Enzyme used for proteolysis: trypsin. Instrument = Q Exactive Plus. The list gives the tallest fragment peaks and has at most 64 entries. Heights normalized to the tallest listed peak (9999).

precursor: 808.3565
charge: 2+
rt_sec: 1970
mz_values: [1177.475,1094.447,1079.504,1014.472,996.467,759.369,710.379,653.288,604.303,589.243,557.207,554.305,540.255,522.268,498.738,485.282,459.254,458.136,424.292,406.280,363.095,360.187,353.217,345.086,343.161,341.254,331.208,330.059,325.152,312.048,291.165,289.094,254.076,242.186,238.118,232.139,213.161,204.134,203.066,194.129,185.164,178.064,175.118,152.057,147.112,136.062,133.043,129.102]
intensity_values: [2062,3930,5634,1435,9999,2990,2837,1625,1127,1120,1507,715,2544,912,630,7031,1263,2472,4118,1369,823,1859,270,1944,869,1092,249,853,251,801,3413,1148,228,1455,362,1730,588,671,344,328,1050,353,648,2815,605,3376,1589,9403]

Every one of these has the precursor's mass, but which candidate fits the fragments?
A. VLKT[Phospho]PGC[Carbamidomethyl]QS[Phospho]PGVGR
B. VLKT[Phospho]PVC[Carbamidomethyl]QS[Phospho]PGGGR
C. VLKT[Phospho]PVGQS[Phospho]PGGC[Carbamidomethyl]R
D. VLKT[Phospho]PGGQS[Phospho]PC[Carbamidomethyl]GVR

VLKT[Phospho]PGC[Carbamidomethyl]QS[Phospho]PGVGR, labeled A.

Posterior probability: 99%
Peak assignments:
* 133.043 = C(cam) immonium
* 175.118 = y1
* 185.164 = a2
* 213.161 = b2
* 232.139 = y2
* 242.186 = int. LK
* 289.094 = int. C[Carbamidomethyl]Q
* 331.208 = y3
* 341.254 = b3
* 424.292 = b4-H3PO4
* 485.282 = y5
* 498.738 = y10-H3PO4^2
* 522.268 = b4
* 554.305 = y6-H3PO4
* 557.207 = b9-H2O^2
* 589.243 = y11-H3PO4^2
* 653.288 = y12-H3PO4^2
* 759.369 = precursor-H3PO4^2
* 996.467 = y10-H3PO4
* 1094.447 = y10
* 1177.475 = y11-H3PO4